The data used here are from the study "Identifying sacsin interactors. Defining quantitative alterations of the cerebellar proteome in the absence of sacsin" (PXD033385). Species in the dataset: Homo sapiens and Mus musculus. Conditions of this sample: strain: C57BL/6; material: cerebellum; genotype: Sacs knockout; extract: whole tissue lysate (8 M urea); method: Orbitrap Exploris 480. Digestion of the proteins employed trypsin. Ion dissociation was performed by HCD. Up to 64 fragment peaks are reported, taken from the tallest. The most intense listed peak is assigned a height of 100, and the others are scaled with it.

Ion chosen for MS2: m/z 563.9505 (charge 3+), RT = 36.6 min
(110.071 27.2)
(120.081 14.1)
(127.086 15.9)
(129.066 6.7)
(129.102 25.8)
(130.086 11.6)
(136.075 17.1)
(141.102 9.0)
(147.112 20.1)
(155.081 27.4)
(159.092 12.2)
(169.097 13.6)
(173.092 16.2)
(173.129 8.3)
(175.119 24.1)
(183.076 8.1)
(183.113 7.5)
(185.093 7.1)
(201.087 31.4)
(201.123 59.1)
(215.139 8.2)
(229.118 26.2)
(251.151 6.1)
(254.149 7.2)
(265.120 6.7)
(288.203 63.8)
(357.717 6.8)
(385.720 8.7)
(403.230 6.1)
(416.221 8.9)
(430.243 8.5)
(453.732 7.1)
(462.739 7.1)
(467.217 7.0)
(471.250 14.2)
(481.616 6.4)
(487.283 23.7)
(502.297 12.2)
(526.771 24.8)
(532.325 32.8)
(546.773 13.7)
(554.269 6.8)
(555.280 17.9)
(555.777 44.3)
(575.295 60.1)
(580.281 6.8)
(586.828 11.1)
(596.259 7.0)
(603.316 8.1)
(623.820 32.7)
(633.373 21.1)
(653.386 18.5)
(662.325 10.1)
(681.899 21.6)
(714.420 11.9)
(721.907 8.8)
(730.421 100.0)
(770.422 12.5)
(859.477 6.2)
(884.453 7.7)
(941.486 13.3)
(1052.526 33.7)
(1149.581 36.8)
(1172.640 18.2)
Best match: EAVSGPPPADLC[+57.0215]HALR (90%)
Modified residues: carbamidomethylation on C12; Calculated mass: 1688.8304 Da; Explained intensity: 30%; Taxon: Mus musculus; Peptide ends: one end was not made by the enzyme; Order not shown by the fragments: E1-A2, V3-G5, P8-A14
Matched peaks:
| m/z | ion |
|---|---|
| 110.071 | H immonium |
| 173.092 | a2 |
| 175.119 | y1 |
| 183.076 | b2-H2O |
| 201.087 | b2 |
| 288.203 | y2 |
| 526.771 | y9++ |
| 575.295 | y10++ |
| 623.820 | y11++ |
| 1052.526 | y9 |
| 1149.581 | y10 |